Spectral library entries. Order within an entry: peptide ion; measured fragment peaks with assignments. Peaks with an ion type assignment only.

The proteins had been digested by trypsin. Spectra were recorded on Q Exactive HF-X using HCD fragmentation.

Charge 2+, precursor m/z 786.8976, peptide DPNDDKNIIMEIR
102.06;43 imm(E)
175.12;90 y1
185.09;65 a2
212.11;48 PN internal
213.09;58 b2
215.14;52 EI-CO internal
243.14;110 EI internal
288.21;183 y2
327.13;52 b3
417.25;43 y3
442.16;92 b4
548.29;103 y4
557.19;49 b5
623.83;31 y10^2
661.38;138 y5
680.86;98 y11^2
720.38;37 y12-H2O^2
720.87;102 y12-NH3^2
729.38;1000 y12^2
774.46;77 y6
777.90;75 precursor-H2O^2
778.39;110 precursor-NH3^2
888.51;148 y7
1016.60;84 y8
1246.66;64 y10
1360.71;31 y11
Match confidence: confident, 99%

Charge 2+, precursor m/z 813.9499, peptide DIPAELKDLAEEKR
175.12;98 y1
201.13;224 a2
229.12;66 b2
298.14;163 PAE internal
303.22;114 y2
411.23;84 IPAE internal
526.26;43 b5
539.32;32 PAELK internal
632.34;43 y5
691.38;52 y12-NH3^2
699.89;1000 y12^2
745.43;84 y6
756.44;102 y13^2
805.44;39 precursor-NH3^2
860.46;131 y7
988.55;137 y8
1101.64;97 y9
1230.68;36 y10
1301.72;63 y11
1398.78;58 y12
1399.77;62 y12 iso1
Match confidence: confident, 99%

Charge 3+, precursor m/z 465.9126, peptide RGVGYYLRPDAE
102.06;90 imm(E)
130.05;111 y1-H2O
136.08;1000 imm(Y)
148.06;176 y1
370.22;173 b4
483.28;74 b8^2
505.29;114 a5
533.29;230 b5
587.29;83 y5
589.32;560 b10^2
624.84;58 b11^2
668.36;50 a6
682.36;44 y6-H2O
696.35;72 b6
700.37;133 y6
863.44;53 y7
Match confidence: confident, 99%